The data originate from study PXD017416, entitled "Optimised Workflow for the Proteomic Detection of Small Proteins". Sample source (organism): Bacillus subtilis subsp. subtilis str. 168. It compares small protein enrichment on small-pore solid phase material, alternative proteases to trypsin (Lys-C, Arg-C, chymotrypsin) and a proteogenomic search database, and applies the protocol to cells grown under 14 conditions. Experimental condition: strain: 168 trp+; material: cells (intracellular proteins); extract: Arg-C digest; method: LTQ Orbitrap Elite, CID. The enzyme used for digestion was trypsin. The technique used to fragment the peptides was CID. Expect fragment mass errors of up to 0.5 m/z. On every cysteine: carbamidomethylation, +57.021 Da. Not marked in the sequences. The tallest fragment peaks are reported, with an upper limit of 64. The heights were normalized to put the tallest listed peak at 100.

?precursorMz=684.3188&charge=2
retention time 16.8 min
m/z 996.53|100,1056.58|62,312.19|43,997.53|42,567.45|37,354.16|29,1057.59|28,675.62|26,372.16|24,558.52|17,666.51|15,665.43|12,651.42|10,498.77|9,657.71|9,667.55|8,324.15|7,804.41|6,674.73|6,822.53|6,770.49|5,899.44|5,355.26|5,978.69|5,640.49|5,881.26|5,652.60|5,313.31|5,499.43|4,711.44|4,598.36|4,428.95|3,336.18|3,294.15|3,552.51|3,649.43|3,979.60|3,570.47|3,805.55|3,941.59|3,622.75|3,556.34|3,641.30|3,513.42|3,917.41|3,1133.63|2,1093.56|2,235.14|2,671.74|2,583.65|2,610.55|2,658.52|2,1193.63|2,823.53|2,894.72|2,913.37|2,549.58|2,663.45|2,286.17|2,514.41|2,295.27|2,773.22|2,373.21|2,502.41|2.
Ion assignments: 235.14 [b(2)]; 294.15 [y(2)-18]; 312.19 [y(2)]; 354.16 [b(3)-18]; 355.26 [b(3)-18+i]; 372.16 [b(3)]; 373.21 [b(3)+i]; 498.77 [y(8)^2]; 556.34 [y(4)]; 558.52 [y(9)-18^2]; 567.45 [y(9)^2]; 598.36 [b(5)]; 675.62 [parent-18^2]; 711.44 [b(6)]; 770.49 [y(6)]; 899.44 [y(7)]; 941.59 [b(8)]; 996.53 [y(8)]; 997.53 [y(8)+i]; 1056.58 [b(9)]; 1057.59 [b(9)+i]; 1133.63 [y(9)]; 1193.63 [b(10)]
Top hit: SFHPELTEDHR
How sure: 99%
Other candidates: none in contention
Modified residues: none
Chemical formula: C59H86N18O20
Precursor mass error: -2.6 ppm
Explained intensity: 73%
Cleavages seen: 9 of 10
From protein: Pyridoxal 5'-phosphate synthase subunit PdxT (pdxT, P37528)
Location: 168-178
Measured neutral mass: 1366.623 Da
Termini: one end was not made by the enzyme
Order taken from the database: S1-F2